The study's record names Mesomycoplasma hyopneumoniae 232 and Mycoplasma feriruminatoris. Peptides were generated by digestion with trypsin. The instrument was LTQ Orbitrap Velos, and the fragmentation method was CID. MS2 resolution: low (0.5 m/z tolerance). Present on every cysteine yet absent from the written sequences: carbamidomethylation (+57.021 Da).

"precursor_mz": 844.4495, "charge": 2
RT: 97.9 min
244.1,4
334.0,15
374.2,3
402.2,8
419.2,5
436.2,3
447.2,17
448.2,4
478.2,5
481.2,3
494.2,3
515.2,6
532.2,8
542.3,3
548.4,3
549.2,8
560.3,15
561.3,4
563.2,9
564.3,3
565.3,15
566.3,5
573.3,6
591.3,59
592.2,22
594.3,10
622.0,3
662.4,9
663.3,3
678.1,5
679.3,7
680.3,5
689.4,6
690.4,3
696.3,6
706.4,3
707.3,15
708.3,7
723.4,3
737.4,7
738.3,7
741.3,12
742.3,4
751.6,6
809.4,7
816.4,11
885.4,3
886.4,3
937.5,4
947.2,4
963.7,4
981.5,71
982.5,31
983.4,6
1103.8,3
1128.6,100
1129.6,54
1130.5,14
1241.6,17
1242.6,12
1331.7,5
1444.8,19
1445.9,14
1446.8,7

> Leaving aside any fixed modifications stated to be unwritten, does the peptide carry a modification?
No, there is none to report.

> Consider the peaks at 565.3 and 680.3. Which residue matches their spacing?
gap=115.0; residue=aspartate (D); residue mass=115.0

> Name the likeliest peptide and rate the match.
#1 GEFLIFFPGDAHLPK (98%)

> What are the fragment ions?
| m/z | ion |
|---|---|
| 244.1 | y2 |
| 334.0 | b3 |
| 419.2 | a4 |
| 447.2 | b4 |
| 448.2 | b4 M+1 |
| 494.2 | y4 |
| 532.2 | a5 |
| 542.3 | b5-H2O |
| 560.3 | b5 |
| 561.3 | b5 M+1 |
| 565.3 | y5 |
| 566.3 | y5 M+1 |
| 662.4 | y6-H2O |
| 678.1 | y12^2 |
| 679.3 | a6 |
| 680.3 | y6 |
| 689.4 | b6-H2O |
| 690.4 | b6-H2O M+1 |
| 707.3 | b6 |
| 708.3 | b6 M+1 |
| 737.4 | y7 |
| 816.4 | y8-H2O or y14^2 |
| 981.5 | y9 |
| 982.5 | y9 M+1 |
| 1128.6 | y10 |
| 1129.6 | y10 M+1 |
| 1241.6 | y11 |
| 1242.6 | y11 M+1 |
| 1331.7 | b12 |
| 1444.8 | b13 |
| 1445.9 | b13 M+1 |

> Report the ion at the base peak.
m/z 1128.6 is labelled y10, which refers to the last 10 residues (FFPGDAHLPK), charge 1+.

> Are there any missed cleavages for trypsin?
None present.